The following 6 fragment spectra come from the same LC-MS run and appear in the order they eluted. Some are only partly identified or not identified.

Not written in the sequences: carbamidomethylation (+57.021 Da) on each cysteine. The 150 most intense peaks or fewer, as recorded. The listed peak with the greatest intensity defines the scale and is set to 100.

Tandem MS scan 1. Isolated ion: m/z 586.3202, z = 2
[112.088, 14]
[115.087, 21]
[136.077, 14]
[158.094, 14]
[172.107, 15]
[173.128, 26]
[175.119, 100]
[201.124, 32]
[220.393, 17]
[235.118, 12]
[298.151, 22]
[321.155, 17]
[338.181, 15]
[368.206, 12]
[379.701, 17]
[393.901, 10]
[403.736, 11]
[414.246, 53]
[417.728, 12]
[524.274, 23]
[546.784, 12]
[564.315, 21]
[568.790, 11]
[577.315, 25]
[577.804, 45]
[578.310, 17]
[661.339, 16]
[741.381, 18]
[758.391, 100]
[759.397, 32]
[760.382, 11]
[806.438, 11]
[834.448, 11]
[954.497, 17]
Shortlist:
  VTGRPHSVYR | 0.99
Marked peaks:
immonium R-NH3 112.088
immonium Y 136.077
y1-NH3 158.094
a2 173.128
y1 175.119
b2 201.124
int(PH) 235.118
y2-NH3 321.155
y2 338.181
y6++ 379.701
b4 414.246
b8++ 417.728
y4 524.274
p-H2O++ 577.315
p-NH3++ 577.804
p-NH3++ M+1 578.310
y5 661.339
y6-NH3 741.381
y6 758.391
y6 M+1 759.397
b8 834.448
y8-NH3 954.497

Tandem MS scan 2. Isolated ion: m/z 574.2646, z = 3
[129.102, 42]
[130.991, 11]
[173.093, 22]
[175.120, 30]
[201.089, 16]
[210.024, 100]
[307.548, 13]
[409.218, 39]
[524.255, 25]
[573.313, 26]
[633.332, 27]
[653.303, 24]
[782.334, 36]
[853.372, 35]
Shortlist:
  AEKPADQQAEEDYAR | 0.90
Marked peaks:
a2 173.093
y1 175.120
b2 201.089
y3 409.218
y4 524.255
y5 653.303
y6 782.334
y7 853.372

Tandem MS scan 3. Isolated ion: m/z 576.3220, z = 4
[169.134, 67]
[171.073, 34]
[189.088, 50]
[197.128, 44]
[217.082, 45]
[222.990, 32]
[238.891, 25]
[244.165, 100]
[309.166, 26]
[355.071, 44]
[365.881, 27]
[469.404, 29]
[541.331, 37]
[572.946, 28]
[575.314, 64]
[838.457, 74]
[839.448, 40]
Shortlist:
  SEPVKPAVAKEEAKPAEPVTPK | 0.60
  anything else | 0.40
Marked peaks:
int(PV-CO) 169.134
a2 189.088
int(PV) 197.128
b2 217.082
y2 244.165
y5 541.331
y8 838.457

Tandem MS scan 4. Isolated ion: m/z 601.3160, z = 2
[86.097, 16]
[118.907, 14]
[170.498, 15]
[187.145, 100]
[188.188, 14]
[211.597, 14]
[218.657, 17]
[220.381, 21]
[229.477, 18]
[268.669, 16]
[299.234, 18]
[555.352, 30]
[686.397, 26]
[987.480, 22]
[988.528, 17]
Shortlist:
  TLDGEMGILPR | 0.90
Marked peaks:
immonium L/I 86.097
a2 187.145
y5 555.352
y6 686.397
y9 987.480

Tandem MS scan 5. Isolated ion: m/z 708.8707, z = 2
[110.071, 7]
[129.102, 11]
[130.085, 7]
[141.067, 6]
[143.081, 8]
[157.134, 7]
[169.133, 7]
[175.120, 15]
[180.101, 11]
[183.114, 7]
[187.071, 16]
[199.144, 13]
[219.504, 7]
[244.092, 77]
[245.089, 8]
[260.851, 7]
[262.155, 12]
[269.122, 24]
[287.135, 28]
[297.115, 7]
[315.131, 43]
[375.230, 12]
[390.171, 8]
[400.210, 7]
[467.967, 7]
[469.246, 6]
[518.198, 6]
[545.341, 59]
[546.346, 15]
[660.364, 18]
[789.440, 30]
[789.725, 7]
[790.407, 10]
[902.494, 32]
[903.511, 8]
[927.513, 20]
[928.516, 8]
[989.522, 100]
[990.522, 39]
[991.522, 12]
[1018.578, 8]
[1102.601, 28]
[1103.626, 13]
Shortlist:
  ADGAISLEDGIISR | 0.99
Marked peaks:
y1 175.120
b2 187.071
b3 244.092
y2 262.155
a4 287.135
b4-H2O 297.115
b4 315.131
y3 375.230
y5 545.341
y5 M+1 546.346
y6 660.364
y8 902.494
y9 989.522
y9 M+1 990.522
y9 M+2 991.522
y10 1102.601

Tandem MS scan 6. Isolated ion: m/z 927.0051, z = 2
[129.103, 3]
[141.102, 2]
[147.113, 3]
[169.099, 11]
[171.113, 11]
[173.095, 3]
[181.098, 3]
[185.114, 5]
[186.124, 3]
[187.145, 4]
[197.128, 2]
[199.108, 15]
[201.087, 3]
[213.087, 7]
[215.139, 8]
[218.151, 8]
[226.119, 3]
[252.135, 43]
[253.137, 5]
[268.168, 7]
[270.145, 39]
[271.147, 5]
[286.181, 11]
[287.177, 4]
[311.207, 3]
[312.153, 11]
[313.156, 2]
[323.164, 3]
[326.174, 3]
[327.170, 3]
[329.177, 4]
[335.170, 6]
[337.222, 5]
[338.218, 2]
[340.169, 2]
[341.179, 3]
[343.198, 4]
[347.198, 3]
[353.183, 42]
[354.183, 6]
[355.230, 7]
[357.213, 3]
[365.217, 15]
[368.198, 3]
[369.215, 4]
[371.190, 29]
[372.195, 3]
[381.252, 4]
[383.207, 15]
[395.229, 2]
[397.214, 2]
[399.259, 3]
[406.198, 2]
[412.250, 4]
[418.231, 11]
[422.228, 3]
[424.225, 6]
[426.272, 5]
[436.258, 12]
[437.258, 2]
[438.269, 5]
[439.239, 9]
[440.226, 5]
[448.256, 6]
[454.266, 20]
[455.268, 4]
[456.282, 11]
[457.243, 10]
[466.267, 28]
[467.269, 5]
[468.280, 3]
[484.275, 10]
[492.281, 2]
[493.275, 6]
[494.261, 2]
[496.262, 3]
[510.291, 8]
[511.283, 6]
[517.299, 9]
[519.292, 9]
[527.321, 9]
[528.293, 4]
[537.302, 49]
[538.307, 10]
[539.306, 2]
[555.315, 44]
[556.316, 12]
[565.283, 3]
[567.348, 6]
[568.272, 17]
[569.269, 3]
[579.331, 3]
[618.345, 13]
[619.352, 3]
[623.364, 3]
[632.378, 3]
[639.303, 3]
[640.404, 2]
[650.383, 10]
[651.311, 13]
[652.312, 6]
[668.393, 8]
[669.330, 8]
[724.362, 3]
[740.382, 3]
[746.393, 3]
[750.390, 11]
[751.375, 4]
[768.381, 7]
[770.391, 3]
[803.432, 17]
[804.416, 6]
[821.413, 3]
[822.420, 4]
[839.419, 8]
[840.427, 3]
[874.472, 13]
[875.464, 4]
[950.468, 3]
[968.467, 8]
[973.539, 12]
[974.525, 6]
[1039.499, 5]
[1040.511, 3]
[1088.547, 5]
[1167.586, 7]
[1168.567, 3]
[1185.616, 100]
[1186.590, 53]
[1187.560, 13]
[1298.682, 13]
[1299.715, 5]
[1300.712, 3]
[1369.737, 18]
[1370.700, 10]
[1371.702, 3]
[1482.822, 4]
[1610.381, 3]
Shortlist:
  TPATIAIPDVAGQTVAEAK | 0.99
Marked peaks:
y1-H2O 129.103
int(PA-CO) 141.102
y1 147.113
int(PA) 169.099
a2 171.113
b2-H2O 181.098
int(TI-CO) 187.145
int(TI-H2O) 197.128
b2 199.108
int(AE) 201.087
int(PD) 213.087
int(TI) 215.139
y2 218.151
b3-H2O 252.135
b3-H2O M+1 253.137
b3 270.145
b3 M+1 271.147
int(IPD) 326.174
y3-H2O 329.177
a4 343.198
y3 347.198
b4-H2O 353.183
b4-H2O M+1 354.183
int(ATIA) 357.213
b4 371.190
b4 M+1 372.195
int(TIAI) 399.259
y4 418.231
int(PATIA) 454.266
int(PATIA) M+1 455.268
a5 456.282
b5-H2O 466.267
b5-H2O M+1 467.269
b5 484.275
y5 517.299
a6 527.321
b6-H2O 537.302
b6-H2O M+1 538.307
b6-H2O M+2 539.306
b6 555.315
b6 M+1 556.316
int(PATIAI) 567.348
int(PDVAGQ) 568.272
y6 618.345
y6 M+1 619.352
a7 640.404
b7-H2O 650.383
b7 668.393
y7 746.393
y8 803.432
y9 874.472
y10 973.539
y11 1088.547
y12-H2O 1167.586
y12-NH3 1168.567
y12 1185.616
y13 1298.682
y14 1369.737
y15 1482.822

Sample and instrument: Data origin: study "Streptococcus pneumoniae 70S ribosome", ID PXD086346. Organism(s): Streptococcus pneumoniae TIGR4. The study checks for ribosomal protein bL27 and its N-terminal processing in purified 70S ribosomes of Streptococcus pneumoniae. Ribosomes from wild-type TIGR4 are compared with those from a TIGR4 mutant lacking the Prp protease, one run each. enzyme=trypsin. The instrument was Q Exactive HF.